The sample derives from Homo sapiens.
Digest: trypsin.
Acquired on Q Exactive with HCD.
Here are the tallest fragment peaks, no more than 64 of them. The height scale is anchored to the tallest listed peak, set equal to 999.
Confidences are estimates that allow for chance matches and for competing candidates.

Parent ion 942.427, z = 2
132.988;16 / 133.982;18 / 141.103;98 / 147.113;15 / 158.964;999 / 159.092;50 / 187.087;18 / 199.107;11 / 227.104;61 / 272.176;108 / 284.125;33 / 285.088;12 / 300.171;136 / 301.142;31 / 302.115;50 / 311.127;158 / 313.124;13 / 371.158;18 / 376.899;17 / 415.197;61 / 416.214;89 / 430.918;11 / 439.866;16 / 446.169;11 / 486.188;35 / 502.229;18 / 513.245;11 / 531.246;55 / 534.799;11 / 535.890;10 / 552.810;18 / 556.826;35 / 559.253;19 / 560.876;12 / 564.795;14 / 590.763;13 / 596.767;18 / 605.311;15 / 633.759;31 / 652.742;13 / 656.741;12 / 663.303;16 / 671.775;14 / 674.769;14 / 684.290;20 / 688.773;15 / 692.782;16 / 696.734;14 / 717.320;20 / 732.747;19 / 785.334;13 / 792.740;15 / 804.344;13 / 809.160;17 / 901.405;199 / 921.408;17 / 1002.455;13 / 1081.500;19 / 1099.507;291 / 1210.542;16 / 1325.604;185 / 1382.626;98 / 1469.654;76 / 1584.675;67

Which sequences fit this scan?
LWDSGPEPTPSWDGPDK
P(correct): 0.99
Not ruled out: none close

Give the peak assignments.
y1 147.113, imm W 159.092, internal PT 199.107, internal PE 227.104, a2 272.176, internal GPE 284.125, b2 300.171, internal WD 302.115, internal SGPE 371.158, b3 415.197, y4 416.214, internal WDSG 446.169, b4 502.229, y5 531.246, b5 559.253, y12^2 663.303, y6 717.320, y7 804.344, y8 901.405, y9 1002.455, y10-H2O 1081.500, y10 1099.507, y11-H2O 1210.542, y12 1325.604, y13 1382.626, y14 1469.654, y15 1584.675

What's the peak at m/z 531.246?
The peak at m/z 531.246 is the ion y5, which here means the last 5 residues (DGPDK), charge 1+.